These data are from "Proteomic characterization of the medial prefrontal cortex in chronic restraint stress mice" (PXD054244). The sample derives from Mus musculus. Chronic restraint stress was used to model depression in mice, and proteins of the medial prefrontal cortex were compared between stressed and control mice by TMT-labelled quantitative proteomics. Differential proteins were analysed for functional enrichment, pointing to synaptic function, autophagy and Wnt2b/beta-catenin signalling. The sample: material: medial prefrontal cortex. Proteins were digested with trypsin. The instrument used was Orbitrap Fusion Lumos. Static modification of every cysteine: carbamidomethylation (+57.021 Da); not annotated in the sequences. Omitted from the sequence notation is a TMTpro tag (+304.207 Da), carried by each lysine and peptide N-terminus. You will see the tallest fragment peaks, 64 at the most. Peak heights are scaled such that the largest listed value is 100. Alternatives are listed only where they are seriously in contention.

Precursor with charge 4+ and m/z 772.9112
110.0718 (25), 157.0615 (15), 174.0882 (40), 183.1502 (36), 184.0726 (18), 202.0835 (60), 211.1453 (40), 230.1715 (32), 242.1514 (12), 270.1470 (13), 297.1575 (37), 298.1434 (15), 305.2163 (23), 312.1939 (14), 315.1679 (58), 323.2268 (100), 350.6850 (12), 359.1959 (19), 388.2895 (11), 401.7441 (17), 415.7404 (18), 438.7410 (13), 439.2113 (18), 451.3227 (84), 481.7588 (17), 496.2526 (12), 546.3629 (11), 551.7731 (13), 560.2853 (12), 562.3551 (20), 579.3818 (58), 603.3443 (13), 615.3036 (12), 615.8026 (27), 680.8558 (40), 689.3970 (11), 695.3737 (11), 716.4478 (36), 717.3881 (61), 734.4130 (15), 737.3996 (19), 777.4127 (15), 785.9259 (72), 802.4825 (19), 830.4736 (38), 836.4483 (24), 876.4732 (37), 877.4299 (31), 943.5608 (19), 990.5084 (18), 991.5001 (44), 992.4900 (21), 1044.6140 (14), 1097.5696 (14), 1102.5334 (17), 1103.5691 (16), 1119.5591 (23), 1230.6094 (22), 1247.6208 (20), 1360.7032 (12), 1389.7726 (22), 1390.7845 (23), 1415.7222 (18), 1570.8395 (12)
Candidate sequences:
1. NSLCPSGGNILTPLLQQDCHQK - 99%
PTMs: only the fixed ones; Intensity explained: 49%; Taxon: Mus musculus
Peaks accounted for: {"y1 +K": 451.3227, "y2 +Q": 579.3818, "y3 +H": 716.4478, "y4++ +C": 438.7410, "y5 +D": 991.5001, "y5++": 496.2526, "y6 +Q": 1119.5591, "y6++": 560.2853, "y7 +Q": 1247.6208, "y8 +L": 1360.7032, "y8++": 680.8558, "y9++ +L": 737.3996, "y10 +P": 1570.8395, "y10++": 785.9259, "y11++ +T": 836.4483, "y2-NH3": 562.3551, "y6-NH3": 1102.5334, "y6-NH3++": 551.7731, "y7-H2O++": 615.3036, "y7-NH3++": 615.8026, "y10-NH3++": 777.4127, "int. PL-CO": 183.1502, "int. SGG-H2O": 184.0726, "int. SGG": 202.0835, "int. PL": 211.1453, "int. LQ": 242.1514, "int. LTP": 312.1939, "int. PLLQQD": 695.3737, "imm. H": 110.0718, "intact tag": 305.2163}